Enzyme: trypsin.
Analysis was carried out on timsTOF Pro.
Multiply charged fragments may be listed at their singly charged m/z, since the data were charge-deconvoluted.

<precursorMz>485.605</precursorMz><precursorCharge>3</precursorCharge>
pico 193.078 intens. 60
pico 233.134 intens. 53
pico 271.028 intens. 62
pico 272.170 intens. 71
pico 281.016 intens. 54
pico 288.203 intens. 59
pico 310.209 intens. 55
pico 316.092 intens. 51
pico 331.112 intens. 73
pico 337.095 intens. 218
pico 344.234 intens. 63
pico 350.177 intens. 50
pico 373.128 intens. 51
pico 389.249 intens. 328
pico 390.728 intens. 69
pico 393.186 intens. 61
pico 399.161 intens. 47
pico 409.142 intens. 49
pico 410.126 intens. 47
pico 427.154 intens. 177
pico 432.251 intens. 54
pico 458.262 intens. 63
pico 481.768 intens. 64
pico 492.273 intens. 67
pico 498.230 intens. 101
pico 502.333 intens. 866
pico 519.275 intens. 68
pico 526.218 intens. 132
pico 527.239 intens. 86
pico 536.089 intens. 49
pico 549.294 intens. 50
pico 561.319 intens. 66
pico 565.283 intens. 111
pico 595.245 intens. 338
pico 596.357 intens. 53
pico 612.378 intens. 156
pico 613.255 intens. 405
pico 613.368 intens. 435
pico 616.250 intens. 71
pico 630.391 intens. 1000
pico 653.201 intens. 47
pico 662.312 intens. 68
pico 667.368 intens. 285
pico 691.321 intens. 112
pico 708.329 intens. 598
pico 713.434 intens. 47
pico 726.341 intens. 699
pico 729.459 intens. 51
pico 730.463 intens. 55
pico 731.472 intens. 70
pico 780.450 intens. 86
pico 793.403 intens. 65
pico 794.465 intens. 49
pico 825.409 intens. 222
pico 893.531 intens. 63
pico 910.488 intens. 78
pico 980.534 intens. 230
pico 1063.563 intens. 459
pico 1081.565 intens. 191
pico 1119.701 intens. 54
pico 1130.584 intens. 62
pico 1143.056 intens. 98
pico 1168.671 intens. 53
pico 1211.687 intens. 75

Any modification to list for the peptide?
No reportable modification.

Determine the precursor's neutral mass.
In daltons, 1453.793, from (m/z − 1.00728) × 3.

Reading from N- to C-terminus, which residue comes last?
Arginine, written R.

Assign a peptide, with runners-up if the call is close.
- DSSHVSLVQLTLR [0.99]

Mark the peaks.
288.203 y2, 389.249 y3, 502.333 y4, 630.391 y5, 729.459 y6, 427.154 b4, 526.218 b5, 613.255 b6, 726.341 b7, 825.409 b8, 612.378 y5-H2O, 613.368 y5-NH3, 409.142 b4-H2O, 595.245 b6-H2O, 708.329 b7-H2O, 399.161 a4, 498.230 a5

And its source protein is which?
Proliferating cell nuclear antigen (Pcna, P17918), residues 41 to 53.